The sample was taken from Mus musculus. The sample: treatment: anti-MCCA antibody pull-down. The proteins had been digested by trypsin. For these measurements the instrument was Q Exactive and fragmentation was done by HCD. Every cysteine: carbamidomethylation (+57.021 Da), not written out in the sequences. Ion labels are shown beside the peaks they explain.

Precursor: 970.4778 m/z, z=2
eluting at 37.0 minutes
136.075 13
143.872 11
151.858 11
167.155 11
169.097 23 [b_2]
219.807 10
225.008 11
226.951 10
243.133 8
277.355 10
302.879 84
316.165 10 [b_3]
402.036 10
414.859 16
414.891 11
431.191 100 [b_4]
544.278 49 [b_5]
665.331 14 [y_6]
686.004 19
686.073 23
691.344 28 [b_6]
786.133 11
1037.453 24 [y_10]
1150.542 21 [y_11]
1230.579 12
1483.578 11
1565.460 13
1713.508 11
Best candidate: [+26.0157]-AAFDIFVLGAEDGCISTK
Conf.: tentative, 40%
Alternative assignments: something unlisted, tentative, 60%